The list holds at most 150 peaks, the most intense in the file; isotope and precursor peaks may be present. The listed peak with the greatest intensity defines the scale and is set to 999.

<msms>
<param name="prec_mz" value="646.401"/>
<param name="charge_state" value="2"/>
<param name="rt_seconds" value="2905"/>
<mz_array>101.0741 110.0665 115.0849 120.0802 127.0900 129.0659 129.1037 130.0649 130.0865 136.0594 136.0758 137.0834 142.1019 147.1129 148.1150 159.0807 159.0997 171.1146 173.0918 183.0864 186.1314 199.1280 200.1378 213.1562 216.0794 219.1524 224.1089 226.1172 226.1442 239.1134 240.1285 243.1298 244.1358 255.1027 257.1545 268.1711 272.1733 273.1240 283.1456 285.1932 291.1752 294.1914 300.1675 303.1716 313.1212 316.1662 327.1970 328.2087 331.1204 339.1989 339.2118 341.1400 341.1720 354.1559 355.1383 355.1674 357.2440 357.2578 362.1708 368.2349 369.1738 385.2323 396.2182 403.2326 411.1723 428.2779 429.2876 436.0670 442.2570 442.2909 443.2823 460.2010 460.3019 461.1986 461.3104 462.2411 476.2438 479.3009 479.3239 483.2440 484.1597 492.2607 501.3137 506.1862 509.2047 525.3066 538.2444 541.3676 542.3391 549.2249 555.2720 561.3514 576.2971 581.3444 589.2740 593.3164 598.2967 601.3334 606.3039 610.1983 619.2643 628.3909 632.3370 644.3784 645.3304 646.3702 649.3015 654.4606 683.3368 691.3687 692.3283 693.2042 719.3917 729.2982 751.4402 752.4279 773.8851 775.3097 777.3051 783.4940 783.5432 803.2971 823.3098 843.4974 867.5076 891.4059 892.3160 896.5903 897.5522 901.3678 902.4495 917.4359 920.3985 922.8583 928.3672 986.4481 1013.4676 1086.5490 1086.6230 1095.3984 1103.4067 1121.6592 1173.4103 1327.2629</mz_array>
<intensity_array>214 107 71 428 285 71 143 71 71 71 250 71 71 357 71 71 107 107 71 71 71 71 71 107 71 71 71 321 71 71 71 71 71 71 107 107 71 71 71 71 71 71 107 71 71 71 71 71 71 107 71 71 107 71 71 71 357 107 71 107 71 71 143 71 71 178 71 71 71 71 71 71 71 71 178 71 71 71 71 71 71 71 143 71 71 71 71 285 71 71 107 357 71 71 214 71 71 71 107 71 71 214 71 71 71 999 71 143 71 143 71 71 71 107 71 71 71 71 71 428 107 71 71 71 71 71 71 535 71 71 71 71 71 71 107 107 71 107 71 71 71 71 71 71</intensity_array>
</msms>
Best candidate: LGPQLEIIAPIK - secure, 99%
Intensity explained: 21%
Bonds covered: 8 of 11
Fragment matches: 129.1037: y1-H2O, 130.0865: y1-NH3, 147.1129: y1, 148.1150: y1 13C, 171.1146: b2, 268.1711: b3, 357.2440: y3, 396.2182: b4, 541.3676: y5, 561.3514: y10 2+, 581.3444: y11-NH3 2+, 654.4606: y6, 751.4402: b7, 783.4940: y7, 896.5903: y8

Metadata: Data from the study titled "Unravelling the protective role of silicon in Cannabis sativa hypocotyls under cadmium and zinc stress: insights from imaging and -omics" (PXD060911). Species sampled: Cannabis sativa. The study asks how cadmium and zinc stress affect bast fibre formation in young hemp hypocotyls, and whether silicon protects against them. Plants were grown as control, silicon alone, cadmium, cadmium plus silicon, zinc, and zinc plus silicon, with 4 biological replicates each. Hypocotyl cell wall proteins were extracted in fractions and analysed by proteomics alongside microscopy. Recorded for this sample: material: hypocotyl; treatment: cadmium + silicon. The sample was digested using trypsin. MS/MS on TripleTOF 6600, fragmentation by CID.